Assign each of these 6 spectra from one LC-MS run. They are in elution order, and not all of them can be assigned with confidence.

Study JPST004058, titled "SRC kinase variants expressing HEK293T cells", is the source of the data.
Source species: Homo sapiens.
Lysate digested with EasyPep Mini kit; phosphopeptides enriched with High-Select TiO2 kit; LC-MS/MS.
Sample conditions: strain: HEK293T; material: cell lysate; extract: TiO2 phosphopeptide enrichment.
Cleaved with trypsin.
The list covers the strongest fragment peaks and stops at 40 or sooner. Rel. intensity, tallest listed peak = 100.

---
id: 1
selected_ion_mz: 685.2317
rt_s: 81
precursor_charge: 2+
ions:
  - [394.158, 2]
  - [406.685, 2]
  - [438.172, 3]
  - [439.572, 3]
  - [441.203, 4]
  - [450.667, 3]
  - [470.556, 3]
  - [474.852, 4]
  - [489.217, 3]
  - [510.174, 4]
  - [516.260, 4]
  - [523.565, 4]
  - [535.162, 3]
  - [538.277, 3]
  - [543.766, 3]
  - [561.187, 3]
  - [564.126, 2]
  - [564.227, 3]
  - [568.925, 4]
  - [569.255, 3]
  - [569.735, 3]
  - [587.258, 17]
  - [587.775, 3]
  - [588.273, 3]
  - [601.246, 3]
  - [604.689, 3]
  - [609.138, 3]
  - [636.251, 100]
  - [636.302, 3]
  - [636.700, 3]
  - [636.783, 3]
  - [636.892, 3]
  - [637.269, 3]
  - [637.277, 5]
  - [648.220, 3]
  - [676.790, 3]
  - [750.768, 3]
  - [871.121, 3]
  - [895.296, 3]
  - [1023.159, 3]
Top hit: no peptide assigned

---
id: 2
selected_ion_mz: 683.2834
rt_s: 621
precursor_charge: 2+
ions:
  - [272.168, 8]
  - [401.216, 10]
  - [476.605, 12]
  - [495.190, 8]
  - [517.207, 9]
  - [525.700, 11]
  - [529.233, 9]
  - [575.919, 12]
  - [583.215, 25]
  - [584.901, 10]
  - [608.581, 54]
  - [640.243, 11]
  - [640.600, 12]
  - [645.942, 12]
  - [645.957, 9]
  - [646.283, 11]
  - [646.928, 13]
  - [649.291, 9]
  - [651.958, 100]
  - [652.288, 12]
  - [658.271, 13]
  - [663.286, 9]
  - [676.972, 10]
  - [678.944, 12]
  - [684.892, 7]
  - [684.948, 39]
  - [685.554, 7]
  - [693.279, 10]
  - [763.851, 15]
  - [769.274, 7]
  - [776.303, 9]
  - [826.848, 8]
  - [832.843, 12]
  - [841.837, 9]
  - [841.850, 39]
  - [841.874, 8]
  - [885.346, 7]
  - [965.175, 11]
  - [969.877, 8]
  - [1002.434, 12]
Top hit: no reliable match

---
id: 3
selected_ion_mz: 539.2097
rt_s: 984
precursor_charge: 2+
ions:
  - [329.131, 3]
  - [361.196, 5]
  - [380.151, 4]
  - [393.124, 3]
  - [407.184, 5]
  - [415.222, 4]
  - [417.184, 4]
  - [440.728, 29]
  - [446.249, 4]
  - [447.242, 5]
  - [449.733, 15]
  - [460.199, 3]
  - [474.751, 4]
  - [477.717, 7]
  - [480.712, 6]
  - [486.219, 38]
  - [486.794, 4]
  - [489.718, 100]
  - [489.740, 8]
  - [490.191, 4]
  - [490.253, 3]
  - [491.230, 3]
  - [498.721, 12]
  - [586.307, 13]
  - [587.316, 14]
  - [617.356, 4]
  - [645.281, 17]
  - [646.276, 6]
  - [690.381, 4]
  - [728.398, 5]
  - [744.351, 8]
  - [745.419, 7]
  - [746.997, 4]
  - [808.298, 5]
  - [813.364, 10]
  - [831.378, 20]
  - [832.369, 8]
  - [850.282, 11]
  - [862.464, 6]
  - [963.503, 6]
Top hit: not identified

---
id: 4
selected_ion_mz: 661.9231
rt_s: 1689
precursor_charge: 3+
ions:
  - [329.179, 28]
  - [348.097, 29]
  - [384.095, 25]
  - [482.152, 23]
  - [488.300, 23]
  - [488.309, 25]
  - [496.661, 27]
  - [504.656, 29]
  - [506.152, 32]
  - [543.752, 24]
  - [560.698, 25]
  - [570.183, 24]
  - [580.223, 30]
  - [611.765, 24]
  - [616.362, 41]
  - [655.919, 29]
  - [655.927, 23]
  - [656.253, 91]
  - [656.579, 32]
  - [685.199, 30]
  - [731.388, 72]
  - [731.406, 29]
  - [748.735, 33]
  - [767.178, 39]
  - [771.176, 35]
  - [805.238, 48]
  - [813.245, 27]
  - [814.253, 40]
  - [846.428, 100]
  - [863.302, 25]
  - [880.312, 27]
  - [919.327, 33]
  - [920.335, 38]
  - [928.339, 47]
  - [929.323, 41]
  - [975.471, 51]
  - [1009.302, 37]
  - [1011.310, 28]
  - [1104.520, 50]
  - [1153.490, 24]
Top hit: none found

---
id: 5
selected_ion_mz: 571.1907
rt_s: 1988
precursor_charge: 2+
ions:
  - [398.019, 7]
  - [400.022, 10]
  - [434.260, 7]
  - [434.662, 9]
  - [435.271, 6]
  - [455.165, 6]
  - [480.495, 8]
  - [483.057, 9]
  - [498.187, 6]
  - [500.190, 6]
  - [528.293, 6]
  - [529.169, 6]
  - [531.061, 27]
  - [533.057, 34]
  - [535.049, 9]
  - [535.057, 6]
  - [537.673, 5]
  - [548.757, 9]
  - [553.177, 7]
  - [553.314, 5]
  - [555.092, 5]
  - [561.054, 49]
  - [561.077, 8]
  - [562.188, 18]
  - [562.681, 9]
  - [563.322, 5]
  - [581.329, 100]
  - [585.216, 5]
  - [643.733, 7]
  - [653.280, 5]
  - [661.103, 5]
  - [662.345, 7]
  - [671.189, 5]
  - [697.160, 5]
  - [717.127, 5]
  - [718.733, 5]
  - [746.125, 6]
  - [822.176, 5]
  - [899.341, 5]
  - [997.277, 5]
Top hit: no confident match

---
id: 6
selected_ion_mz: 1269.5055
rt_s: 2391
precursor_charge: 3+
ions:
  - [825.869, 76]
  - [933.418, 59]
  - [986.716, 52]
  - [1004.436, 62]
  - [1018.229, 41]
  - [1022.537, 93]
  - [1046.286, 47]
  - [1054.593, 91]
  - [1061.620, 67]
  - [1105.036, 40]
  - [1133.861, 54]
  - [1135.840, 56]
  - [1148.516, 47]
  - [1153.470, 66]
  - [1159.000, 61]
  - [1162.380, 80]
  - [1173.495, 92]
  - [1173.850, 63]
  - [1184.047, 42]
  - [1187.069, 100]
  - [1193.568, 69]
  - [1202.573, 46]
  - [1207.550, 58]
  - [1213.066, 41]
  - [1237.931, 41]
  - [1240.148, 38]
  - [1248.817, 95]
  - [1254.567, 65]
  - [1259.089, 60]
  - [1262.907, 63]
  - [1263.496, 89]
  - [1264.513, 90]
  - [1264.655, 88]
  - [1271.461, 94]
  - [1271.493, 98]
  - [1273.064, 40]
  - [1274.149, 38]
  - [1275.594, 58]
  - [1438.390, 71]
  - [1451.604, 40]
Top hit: unknown